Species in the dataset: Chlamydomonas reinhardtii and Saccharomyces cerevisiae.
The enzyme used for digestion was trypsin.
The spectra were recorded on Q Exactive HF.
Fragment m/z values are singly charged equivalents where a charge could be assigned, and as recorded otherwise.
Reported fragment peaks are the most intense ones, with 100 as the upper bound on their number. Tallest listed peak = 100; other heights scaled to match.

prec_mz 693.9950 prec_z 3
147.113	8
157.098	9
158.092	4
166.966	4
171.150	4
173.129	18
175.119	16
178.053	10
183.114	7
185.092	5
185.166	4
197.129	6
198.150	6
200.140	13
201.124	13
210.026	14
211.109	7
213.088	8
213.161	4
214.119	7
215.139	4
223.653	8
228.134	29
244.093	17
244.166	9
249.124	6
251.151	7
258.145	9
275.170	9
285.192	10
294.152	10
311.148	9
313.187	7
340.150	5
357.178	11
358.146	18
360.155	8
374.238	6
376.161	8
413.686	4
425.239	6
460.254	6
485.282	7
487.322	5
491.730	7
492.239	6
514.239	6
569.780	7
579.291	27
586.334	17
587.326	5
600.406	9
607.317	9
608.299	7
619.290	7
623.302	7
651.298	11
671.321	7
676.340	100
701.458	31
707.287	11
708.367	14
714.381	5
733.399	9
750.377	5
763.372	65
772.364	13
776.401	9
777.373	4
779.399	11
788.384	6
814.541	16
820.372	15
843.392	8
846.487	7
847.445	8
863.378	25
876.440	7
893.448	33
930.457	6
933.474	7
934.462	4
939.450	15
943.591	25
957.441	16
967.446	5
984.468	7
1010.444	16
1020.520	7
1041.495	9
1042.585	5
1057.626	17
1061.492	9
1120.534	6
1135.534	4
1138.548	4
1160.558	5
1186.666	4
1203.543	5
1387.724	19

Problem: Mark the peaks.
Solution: 175.119 (y_1 +R), 671.321 (y_5), 772.364 (y_6 +T), 843.392 (y_7 +A), 957.441 (y_8 +N), 157.098 (b_1 +[Carbamyl]-L), 294.152 (b_2 +H), 514.239 (b_4 +YG), 651.298 (b_5 +H), 863.378 (b_7 +PD), 1010.444 (b_8 +F), 619.290 (b_10++ +IN), 158.092 (y_1-NH3), 607.317 (y_5-CH4SO), 708.367 (y_6-CH4SO), 779.399 (y_7-CH4SO), 413.686 (y_7-NH3++), 893.448 (y_8-CH4SO), 623.302 (a_5)

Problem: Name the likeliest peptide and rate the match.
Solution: [Carbamyl]-LHYGHPDFINATFM[Oxidation]TTR
P(correct): 85%

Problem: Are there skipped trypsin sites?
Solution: Zero missed sites.

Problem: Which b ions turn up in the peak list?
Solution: b1, b2, b4, b5, b7, b8 and b10.